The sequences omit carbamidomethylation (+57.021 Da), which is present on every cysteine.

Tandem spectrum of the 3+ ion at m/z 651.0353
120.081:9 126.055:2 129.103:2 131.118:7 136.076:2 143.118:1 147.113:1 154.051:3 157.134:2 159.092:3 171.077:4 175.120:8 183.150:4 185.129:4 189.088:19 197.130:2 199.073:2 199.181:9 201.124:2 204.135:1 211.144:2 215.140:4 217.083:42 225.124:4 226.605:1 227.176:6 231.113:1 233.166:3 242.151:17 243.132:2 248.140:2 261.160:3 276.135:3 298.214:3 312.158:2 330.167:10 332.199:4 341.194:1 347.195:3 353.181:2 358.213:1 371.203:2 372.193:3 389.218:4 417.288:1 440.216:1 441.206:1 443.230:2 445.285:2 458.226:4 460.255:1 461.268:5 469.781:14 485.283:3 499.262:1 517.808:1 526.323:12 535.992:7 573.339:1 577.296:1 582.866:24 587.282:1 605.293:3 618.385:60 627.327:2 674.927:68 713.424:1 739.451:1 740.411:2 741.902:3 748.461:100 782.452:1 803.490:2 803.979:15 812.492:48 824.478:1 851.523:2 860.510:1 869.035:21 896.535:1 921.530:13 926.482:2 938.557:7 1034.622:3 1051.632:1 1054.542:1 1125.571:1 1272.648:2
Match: ILIEPIFAQWIQSAHGK (probable)
Modified residues: none | Molecular formula: C93H143N23O23 | Precursor mass error: +5.8 ppm | Intensity explained: 7% | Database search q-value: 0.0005 | Termini: one end was not made by the enzyme | Stretches of unproven order: I3-E4, P5-I6, S13-A14
Ions assigned: F immonium 120.081 | y1-H2O 129.103 | y1 147.113 | W immonium 159.092 | a2 199.181 | y2 204.135 | b2 227.176 | y3 341.194 | y5 499.262 | y6 627.327 | y7 740.411 | y13²⁺ 741.902 | y8 926.482 | y9 1054.542 | y10 1125.571 | y11 1272.648

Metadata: The origin of the sample is Arabidopsis thaliana. The sample: strain: Col-0; genotype: wild type; treatment: 15N metabolic labelling. Digest: trypsin. MS/MS on Orbitrap Exploris 240, fragmentation by HCD.